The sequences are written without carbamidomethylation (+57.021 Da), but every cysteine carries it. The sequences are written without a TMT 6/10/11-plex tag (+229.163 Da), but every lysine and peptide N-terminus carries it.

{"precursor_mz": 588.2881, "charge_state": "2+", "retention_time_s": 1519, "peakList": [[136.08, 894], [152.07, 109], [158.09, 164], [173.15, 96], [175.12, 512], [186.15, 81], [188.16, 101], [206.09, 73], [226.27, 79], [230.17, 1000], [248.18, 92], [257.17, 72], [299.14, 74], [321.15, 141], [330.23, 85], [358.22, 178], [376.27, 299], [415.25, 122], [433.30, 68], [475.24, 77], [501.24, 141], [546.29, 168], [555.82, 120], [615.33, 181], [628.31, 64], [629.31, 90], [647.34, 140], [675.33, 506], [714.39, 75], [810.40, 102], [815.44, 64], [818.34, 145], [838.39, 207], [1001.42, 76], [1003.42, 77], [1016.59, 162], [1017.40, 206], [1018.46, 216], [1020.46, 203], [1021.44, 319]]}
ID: QGMEYYR
How sure: secure
Modified residues: only the fixed ones
Elemental formula: C49[13C]4H79N12[15N]O15S
Theoretical neutral mass: 1174.5644 Da
Intensity explained: 59%
Source protein: Acylamino-acid-releasing enzyme (APEH, P13798)
Location: 682-688
Stretches of unproven order: none
Assignments: [(136.08, "imm(Y)"), (158.09, "y1-NH3"), (175.12, "y1"), (230.17, "cleaved tag"), (321.15, "y2-NH3"), (330.23, "a1"), (358.22, "b1"), (415.25, "b2"), (501.24, "y3"), (546.29, "b3"), (647.34, "a4"), (675.33, "b4"), (810.40, "a5"), (818.34, "y6"), (838.39, "b5")]

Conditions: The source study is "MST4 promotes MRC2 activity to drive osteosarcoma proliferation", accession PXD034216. Sample from Homo sapiens. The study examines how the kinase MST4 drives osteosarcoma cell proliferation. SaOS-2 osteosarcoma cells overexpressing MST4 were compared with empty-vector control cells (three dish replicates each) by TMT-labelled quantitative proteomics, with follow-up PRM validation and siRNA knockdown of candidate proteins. Experimental condition: strain: SaOS-2; material: osteosarcoma cells; tmt mix: MST4 overexpression and empty vector control, three replicates each. Peptides were generated by digestion with trypsin. Acquired on Orbitrap Fusion with HCD.